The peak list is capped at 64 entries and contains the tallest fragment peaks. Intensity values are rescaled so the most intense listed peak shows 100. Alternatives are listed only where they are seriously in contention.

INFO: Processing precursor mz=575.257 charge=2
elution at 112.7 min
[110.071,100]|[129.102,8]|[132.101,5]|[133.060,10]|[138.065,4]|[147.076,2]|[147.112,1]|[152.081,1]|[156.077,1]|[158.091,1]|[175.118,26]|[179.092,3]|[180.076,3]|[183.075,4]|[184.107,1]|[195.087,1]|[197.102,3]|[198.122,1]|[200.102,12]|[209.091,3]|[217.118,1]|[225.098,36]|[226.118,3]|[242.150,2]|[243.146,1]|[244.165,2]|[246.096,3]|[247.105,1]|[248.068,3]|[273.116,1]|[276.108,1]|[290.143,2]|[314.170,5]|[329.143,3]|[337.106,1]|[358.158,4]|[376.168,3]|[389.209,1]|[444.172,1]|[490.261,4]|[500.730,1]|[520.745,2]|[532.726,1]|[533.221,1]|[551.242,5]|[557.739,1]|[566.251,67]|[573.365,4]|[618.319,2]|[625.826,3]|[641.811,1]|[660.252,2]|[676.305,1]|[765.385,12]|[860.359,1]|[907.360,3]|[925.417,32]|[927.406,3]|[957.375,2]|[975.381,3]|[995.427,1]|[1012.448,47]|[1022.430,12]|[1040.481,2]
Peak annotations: 175.12: y1 +R, 290.14: y2 +D, 389.21: y3 +V, 490.26: y4 +T, 618.32: y5 +Q, 765.39: y6 +F, 925.42: y7 +C[Carbamidomethyl], 1012.45: y8 +S, 225.10: b2 +HS, 660.25: b5 +C[Carbamidomethyl]FQ, 860.36: b7 +TV, 158.09: y1-NH3, 273.12: y2-NH3, 995.43: y8-NH3, 957.38: b8-H2O, 197.10: a2, 566.25: precursor-H2O(2+), 248.07: internal SC[Carbamidomethyl], 110.07: H immonium
Candidate: HSC[Carbamidomethyl]FQTVDR (prob. 0.99)
PTMs: carbamidomethylation on C3; Share of listed intensity explained: 71%; Source protein: Protein kinase C alpha type (PRKCA, P17252); Position in protein: 404-412; Precursor neutral mass: 1148.499 Da

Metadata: Derived from Homo sapiens. Sample details: extract: multidrug inhibitor bead kinase enrichment; method: 2 m monolithic silica-C18 column, Q Exactive. Fragmentation = HCD.